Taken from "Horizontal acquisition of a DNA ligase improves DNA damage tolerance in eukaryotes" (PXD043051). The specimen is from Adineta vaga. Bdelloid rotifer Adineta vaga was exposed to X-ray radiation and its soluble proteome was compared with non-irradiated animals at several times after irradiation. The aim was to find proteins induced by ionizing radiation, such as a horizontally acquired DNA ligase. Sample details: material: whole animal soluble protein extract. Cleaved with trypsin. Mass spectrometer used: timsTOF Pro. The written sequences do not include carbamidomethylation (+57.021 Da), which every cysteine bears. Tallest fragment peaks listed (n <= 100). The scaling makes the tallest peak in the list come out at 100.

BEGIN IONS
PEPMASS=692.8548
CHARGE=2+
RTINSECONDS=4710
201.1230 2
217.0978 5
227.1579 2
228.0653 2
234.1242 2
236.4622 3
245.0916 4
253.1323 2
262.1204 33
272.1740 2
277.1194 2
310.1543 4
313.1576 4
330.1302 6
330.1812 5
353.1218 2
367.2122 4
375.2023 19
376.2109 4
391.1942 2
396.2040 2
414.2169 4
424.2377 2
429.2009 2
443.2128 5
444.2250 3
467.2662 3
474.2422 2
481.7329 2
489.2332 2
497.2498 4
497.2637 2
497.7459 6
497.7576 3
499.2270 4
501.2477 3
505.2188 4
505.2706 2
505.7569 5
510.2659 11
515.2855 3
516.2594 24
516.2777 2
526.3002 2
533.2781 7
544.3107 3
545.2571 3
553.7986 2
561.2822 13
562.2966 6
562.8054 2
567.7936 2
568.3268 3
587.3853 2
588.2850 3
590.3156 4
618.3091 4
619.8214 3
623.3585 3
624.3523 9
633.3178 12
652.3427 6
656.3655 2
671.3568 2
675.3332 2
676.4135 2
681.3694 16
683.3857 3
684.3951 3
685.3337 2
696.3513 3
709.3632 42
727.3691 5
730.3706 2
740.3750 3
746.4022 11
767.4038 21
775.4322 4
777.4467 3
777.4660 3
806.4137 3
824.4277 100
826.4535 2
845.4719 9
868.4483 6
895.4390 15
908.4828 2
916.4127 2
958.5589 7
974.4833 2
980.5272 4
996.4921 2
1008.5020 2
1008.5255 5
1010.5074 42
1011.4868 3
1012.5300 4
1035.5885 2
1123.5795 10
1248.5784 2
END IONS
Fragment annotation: y2 at 253.1323; y3 at 310.1543; y5 at 510.2659; y6 at 623.3585; y8 at 767.4038; y9 at 824.4277; y10 at 1010.5074; y10(2+) at 505.7569; y11 at 1123.5795; y11(2+) at 562.2966; b2 at 262.1204; b3 at 375.2023; b4 at 561.2822; b5 at 618.3091; b6 at 675.3332; y9-H2O at 806.4137; b2-NH3 at 245.0916; a2 at 234.1242; internal SL at 201.1230; internal NLW at 414.2169
Peptide candidates:
1. FNLWGGSLSIGHP, 0.99
Modified residues: none | Formula: C65H93N17O17 | Calculated monoisotopic mass: 1383.6935 Da | Mass error: +1.1 ppm | Share of listed intensity explained: 44% | Bond coverage: 9 of 12 | Neutral mass: 1383.695 Da | Cleavage: one end was not made by the enzyme | Order not shown by the fragments: F1-N2, S9-I10, H12-P13